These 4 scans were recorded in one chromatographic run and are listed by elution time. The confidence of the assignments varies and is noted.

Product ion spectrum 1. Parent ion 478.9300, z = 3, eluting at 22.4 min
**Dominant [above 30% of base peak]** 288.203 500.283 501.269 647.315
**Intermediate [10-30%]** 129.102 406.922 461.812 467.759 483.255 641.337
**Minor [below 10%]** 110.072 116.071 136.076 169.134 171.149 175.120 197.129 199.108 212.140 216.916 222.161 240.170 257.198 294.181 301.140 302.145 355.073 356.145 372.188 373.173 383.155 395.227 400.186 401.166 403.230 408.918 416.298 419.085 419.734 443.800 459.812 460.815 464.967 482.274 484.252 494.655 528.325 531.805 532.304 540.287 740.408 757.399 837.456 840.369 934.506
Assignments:
mz,ion
175.12,y1 +R
288.20,y2 +L
403.23,y3 +D
540.29,y4 +H
641.34,y5 +T
740.41,y6 +V
837.46,y7 +P
934.51,y8 +P
467.76,y8++
257.20,b2 +KK
129.10,b2++
500.28,b4 +QD
240.17,b2-NH3
482.27,b4-H2O
483.26,b4-NH3
169.13,internal PV-CO
197.13,internal PV
294.18,internal PPV
372.19,internal KQD
395.23,internal PPVT
647.32,internal PPVTHD
110.07,H immonium
Putative peptide: KKQDPPVTHDLR at M+1 (0.75); KKQ[Deamidated]DPPVTHDLR (0.15)
A deamidated peptide is hard to tell from a heavier isotope of the unmodified one.
Protein match: DnaJ homolog subfamily B member 1 (DNAJB1, P25685)
Protein positions: 158-169
Species: Homo sapiens

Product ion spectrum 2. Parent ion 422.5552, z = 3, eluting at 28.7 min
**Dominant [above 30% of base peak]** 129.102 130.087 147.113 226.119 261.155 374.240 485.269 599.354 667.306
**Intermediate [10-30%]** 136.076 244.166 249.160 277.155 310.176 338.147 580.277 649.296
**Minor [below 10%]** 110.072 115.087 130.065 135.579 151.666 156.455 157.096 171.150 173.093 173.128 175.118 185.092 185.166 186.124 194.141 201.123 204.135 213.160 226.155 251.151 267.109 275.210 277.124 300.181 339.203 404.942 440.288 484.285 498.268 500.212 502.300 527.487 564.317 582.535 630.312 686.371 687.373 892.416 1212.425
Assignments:
mz,ion
147.11,y1 +K
204.14,y2 +G
261.16,y3 +G
374.24,y4 +L
502.30,y5 +Q
599.35,y6 +P
300.18,y6++
310.18,y9+++ +LES
338.15,b3 +AEH
226.12,b4++ +L
580.28,b5 +E
667.31,b6 +S
892.42,b8 +PQ
129.10,y1-H2O
130.09,y1-NH3
186.12,y2-H2O
485.27,y5-NH3
649.30,b6-H2O
173.09,a2
157.10,internal SP-CO
185.09,internal SP
251.15,internal HL
267.11,internal EH
339.20,internal PQL
110.07,H immonium
Putative peptide: AEHLESPQLGGK (0.99)
Share of listed intensity explained: 76%
Cleavages seen: 9 of 11
Protein match: Homeobox protein Hox-C10 (HOXC10, Q9NYD6)
Protein positions: 184-195
Species: Homo sapiens

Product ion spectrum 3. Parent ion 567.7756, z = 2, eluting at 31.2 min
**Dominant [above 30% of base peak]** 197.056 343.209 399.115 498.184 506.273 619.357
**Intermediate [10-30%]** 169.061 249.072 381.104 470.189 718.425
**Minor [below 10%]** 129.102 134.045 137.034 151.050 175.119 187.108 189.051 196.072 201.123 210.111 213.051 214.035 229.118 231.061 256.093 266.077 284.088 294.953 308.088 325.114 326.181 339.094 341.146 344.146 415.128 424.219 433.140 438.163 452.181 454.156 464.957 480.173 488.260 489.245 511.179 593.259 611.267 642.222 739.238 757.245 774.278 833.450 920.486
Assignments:
mz,ion
175.12,y1 +R
343.21,y3 +PA
506.27,y4 +Y
619.36,y5 +I
718.43,y6 +V
833.45,y7 +D
920.49,y8 +S
326.18,y3-NH3
488.26,y4-H2O
489.25,y4-NH3
197.06,b2-H2O
284.09,b3-H2O
399.12,b4-H2O
498.18,b5-H2O
611.27,b6-H2O
Putative peptide: [Acetyl]-DGSDVIYPAR (0.99)
Share of listed intensity explained: 71%
Cleavages seen: 7 of 9
Protein match: DnaJ homolog subfamily B member 1 (DNAJB1, P25685)
Protein positions: 250-259
Species: Homo sapiens

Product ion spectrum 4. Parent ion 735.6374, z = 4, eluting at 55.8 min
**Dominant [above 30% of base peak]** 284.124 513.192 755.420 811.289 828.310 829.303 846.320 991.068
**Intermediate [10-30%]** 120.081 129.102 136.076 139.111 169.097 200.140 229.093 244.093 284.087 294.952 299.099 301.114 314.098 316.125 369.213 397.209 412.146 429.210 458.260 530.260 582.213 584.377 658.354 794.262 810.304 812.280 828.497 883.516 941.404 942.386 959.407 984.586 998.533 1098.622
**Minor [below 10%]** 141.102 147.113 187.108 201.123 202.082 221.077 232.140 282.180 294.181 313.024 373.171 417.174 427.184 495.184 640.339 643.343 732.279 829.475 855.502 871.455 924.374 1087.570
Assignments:
mz,ion
147.11,y1 +K
294.18,y2 +F
755.42,y6
883.52,y7 +K
998.53,y8 +D
991.07,y17++
732.28,b7
846.32,b8 +N
959.41,b9 +I
129.10,y1-H2O
284.09,b3-H2O
412.15,b4-H2O
513.19,b5-H2O
828.31,b8-H2O
829.30,b8-NH3
941.40,b9-H2O
942.39,b9-NH3
141.10,internal PA-CO
169.10,internal PA
202.08,internal SN
229.09,internal NN
244.09,internal DQ
282.18,internal IPA
284.12,internal PAD
301.11,internal GDQ
316.13,internal SNN
397.21,internal IPAD
417.17,internal TSNN
429.21,internal SNNI
643.34,internal PADIVF
120.08,F immonium
Putative peptide: EGDQTSNNIPADIVFVLKDKPHNIFK (0.90)
Share of listed intensity explained: 62%
Cleavages seen: 8 of 25
Protein match: DnaJ homolog subfamily B member 1 (DNAJB1, P25685)
Protein positions: 223-248
Species: Homo sapiens

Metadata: The sample under study is from Homo sapiens. The peptides result from digestion with trypsin. Which fragmentation method? HCD.